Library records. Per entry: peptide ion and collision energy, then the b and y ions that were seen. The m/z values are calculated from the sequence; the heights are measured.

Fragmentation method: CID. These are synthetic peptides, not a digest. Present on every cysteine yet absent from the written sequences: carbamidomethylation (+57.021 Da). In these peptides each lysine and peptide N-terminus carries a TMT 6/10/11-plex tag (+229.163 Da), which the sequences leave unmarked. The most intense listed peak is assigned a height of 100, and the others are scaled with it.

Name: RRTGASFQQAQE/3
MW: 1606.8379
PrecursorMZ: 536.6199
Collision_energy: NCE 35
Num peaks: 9
276.119 3 y2+
347.156 1 y3+
429.759 1 b6++
475.215 1 y4+
503.293 3 b7++
567.323 21 b8++
631.352 31 b9++
666.870 100 b10++
730.900 73 b11++

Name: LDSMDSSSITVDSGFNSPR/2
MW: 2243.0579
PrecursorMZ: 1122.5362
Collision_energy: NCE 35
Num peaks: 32
343.254 3 b1+
458.281 26 b2+
473.247 1 y4+
545.313 6 b3+
620.315 1 y5+
676.354 7 b4+
677.337 5 y6+
764.369 100 y7+
791.381 74 b5+
850.383 1 y16++
878.413 7 b6+
879.396 17 y8+
965.445 7 b7+
978.464 7 y9+
1052.477 10 b8+
1079.512 23 y10+
1165.561 13 b9+
1192.596 5 y11+
1266.609 7 b10+
1279.628 10 y12+
1365.677 5 b11+
1366.660 10 y13+
1453.692 56 y14+
1480.704 53 b12+
1567.736 2 b13+
1568.719 7 y15+
1699.759 2 y16+
1771.826 2 b15+
1786.791 19 y17+
1885.869 2 b16+
1901.818 4 y18+
1972.901 1 b17+

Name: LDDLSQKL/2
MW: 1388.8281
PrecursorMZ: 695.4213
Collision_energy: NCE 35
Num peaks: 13
343.254 10 b1+
458.281 40 b2+
489.360 11 y2+
573.308 100 b3+
617.418 12 y3+
629.874 36 b7++
686.392 24 b4+
704.450 17 y4+
773.424 7 b5+
817.534 80 y5+
901.483 8 b6+
932.561 36 y6+
1047.588 19 y7+

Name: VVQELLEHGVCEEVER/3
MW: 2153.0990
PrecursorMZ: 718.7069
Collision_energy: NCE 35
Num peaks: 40
266.640 2 y4++
304.162 4 y2+
329.239 8 b1+
331.161 6 y5++
403.230 12 y3+
411.177 2 y6++
428.307 10 b2+
460.711 2 y7++
489.221 13 y8++
532.273 23 y4+
556.366 12 b3+
557.751 61 y9++
589.343 59 b8++
617.853 72 b9++
622.272 13 y10++
661.315 21 y5+
667.388 44 b10++
678.814 17 y11++
685.408 96 b4+
735.356 21 y12++
747.403 18 b11++
798.492 46 b5+
799.878 21 y13++
811.924 12 b12++
821.346 42 y6+
863.907 4 y14++
876.445 23 b13++
911.576 32 b6+
913.441 10 y15++
920.414 25 y7+
925.980 20 b14++
977.436 100 y8+
990.501 29 b15++
1040.619 61 b7+
1114.495 25 y9+
1177.678 3 b8+
1234.699 1 b9+
1243.537 9 y10+
1333.768 2 b10+
1356.621 3 y11+

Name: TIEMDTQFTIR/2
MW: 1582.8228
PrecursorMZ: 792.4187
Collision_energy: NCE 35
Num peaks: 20
288.203 2 y2+
331.218 9 b1+
389.251 2 y3+
444.302 9 b2+
506.250 1 y8++
536.319 3 y4+
573.345 25 b3+
664.378 3 y5+
704.385 10 b4+
765.425 100 y6+
819.412 79 b5+
880.452 7 y7+
920.460 6 b6+
1011.493 20 y8+
1048.518 12 b7+
1140.535 16 y9+
1195.587 7 b8+
1253.620 16 y10+
1296.634 5 b9+
1409.718 4 b10+

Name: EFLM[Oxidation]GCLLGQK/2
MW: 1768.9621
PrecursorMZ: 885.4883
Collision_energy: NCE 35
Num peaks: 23
359.213 41 b1+
376.276 52 y1+
474.281 27 y6++
504.334 16 y2+
506.281 60 b2+
561.356 100 y3+
576.309 2 y8++
619.365 71 b3+
674.440 53 y4+
706.386 3 y10++
766.401 24 b4+
787.524 31 y5+
823.422 9 b5+
947.555 18 y6+
983.453 15 b6+
1004.576 87 y7+
1096.537 21 b7+
1151.611 24 y8+
1209.621 40 b8+
1264.695 14 y9+
1266.642 10 b9+
1394.701 19 b10+
1411.764 19 y10+

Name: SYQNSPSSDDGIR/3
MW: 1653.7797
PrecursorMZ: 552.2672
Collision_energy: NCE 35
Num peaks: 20
175.119 4 y1+
230.629 2 y4++
288.203 2 y2+
345.224 7 y3+
375.175 1 y7++
423.701 93 y8++
460.251 7 y4+
467.217 13 y9++
480.266 37 b2+
524.239 13 y10++
575.278 5 y5+
588.268 12 y11++
608.324 15 b3+
662.310 10 y6+
722.367 10 b4+
749.342 12 y7+
809.399 24 b5+
846.395 100 y8+
933.427 11 y9+
1047.470 3 y10+

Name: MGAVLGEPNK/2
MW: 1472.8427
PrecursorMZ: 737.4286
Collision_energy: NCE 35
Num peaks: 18
361.211 8 b1+
376.276 16 y1+
418.232 9 b2+
489.269 28 b3+
490.319 9 y2+
587.371 100 y3+
588.338 63 b4+
701.422 42 b5+
716.414 9 y4+
758.443 13 b6+
773.435 46 y5+
886.520 38 y6+
887.486 93 b7+
984.539 2 b8+
985.588 18 y7+
1056.625 5 y8+
1098.582 7 b9+
1113.646 18 y9+

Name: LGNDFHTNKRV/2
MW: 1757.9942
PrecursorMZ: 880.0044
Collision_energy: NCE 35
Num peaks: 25
343.254 6 b1+
400.276 3 b2+
507.764 2 b7++
514.319 8 b3+
564.785 3 b8++
565.835 27 y7++
623.349 3 y8++
629.346 100 b4+
631.445 7 y3+
680.370 1 y9++
708.881 11 y10++
743.414 6 b9++
745.488 9 y4+
776.414 10 b5+
821.465 59 b10++
846.536 16 y5+
913.473 9 b6+
983.595 13 y6+
1014.521 3 b7+
1128.564 6 b8+
1130.663 81 y7+
1245.690 4 y8+
1359.733 2 y9+
1416.755 10 y10+
1485.821 2 b9+

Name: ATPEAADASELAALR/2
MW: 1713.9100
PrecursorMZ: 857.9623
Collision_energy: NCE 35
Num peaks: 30
301.207 18 b1+
359.240 2 y3+
402.255 38 b2+
430.277 2 y4+
473.254 1 y9++
508.772 1 y10++
543.361 24 y5+
544.291 4 y11++
628.350 22 b4+
657.338 1 y13++
672.404 6 y6+
699.387 11 b5+
707.862 5 y14++
759.436 7 y7+
770.425 9 b6+
830.473 100 y8+
885.452 61 b7+
945.500 9 y9+
956.489 10 b8+
1016.537 13 y10+
1043.521 3 b9+
1087.574 21 y11+
1172.563 14 b10+
1216.617 6 y12+
1285.647 8 b11+
1313.670 89 y13+
1356.684 7 b12+
1414.717 26 y14+
1427.722 7 b13+
1540.806 8 b14+

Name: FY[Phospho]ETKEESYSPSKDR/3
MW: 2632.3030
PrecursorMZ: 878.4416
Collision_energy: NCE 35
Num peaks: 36
377.239 3 b1+
416.248 6 y5++
459.764 6 y6++
541.296 5 y7++
584.812 13 y8++
604.312 3 b5++
620.268 3 b2+
647.404 3 y3+
649.333 14 y9++
668.833 7 b6++
713.854 5 y10++
733.354 15 b7++
734.436 3 y4+
749.311 9 b3+
776.870 3 b8++
831.489 39 y5+
850.359 5 b4+
858.402 27 b9++
892.483 14 y11++
901.918 4 b10++
918.521 8 y6+
943.007 15 y12++
950.445 2 b11++
993.961 2 b12++
1007.528 3 y13++
1081.584 6 y7+
1129.043 5 y14++
1168.616 14 y8+
1172.589 8 b13++
1207.616 3 b5+
1230.103 100 b14++
1297.659 4 y9+
1336.659 5 b6+
1426.701 3 y10+
1465.702 7 b7+
1715.797 1 b9+

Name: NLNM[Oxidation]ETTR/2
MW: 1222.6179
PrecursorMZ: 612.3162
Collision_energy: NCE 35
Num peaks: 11
344.213 17 b1+
377.214 42 y3+
457.297 17 b2+
506.257 8 y4+
571.340 100 b3+
718.376 8 b4+
767.335 8 y6+
847.418 25 b5+
880.419 8 y7+
948.466 17 b6+
1049.513 17 b7+

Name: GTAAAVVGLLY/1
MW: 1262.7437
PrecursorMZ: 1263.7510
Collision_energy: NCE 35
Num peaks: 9
388.239 3 b2+
459.276 7 b3+
530.314 22 b4+
601.351 42 b5+
700.419 62 b6+
799.488 63 b7+
856.509 58 b8+
969.593 94 b9+
1082.677 100 b10+